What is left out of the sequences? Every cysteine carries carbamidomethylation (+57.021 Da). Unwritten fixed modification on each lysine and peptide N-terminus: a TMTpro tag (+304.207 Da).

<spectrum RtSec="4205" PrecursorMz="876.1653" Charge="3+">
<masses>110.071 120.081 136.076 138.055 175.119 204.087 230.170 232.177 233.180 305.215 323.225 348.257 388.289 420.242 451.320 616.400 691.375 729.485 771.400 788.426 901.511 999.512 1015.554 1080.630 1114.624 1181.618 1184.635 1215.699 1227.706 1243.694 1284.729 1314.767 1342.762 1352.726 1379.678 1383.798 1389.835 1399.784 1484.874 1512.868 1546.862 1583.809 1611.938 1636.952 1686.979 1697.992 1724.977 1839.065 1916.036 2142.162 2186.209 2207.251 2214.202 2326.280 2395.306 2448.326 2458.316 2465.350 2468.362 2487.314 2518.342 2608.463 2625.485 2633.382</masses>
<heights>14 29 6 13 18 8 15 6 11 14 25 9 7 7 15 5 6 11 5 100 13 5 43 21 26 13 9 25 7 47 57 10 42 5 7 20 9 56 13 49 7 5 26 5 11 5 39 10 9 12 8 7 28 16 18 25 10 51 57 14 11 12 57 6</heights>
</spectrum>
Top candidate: DKNNYVGLVNIPTASVTGR
How sure: 0.99
Modifications: only the fixed ones
Elemental formula: C103[13C]14H194N28[15N]4O35
Calculated monoisotopic mass: 2625.4735 Da
Mass error: +0.2 ppm
Share of listed intensity explained: 51%
Fragment assignments: immonium Y = 136.076 | y1 = 175.119 | intact tag = 305.215 | b1 = 420.242 | y7 = 691.375 | y8-NH3 = 771.400 | y8 = 788.426 | y9 = 901.511 | y10 = 1015.554 | b4 = 1080.630 | y11 = 1114.624 | a5 = 1215.699 | y12 = 1227.706 | b5 = 1243.694 | y13 = 1284.729 | a6 = 1314.767 | b6 = 1342.762 | y14 = 1383.798 | b7 = 1399.784 | a8 = 1484.874 | b8 = 1512.868 | y15 = 1546.862 | b9 = 1611.938 | b11 = 1839.065 | y18 = 2207.251

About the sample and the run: Species of origin: Rattus norvegicus. Sample conditions: material: hippocampus; time: aged (70 weeks old at start); tmt mix: ethanol gavage and water gavage rats; fraction: 13. The enzyme used for digestion was trypsin. The instrument used was Q Exactive HF.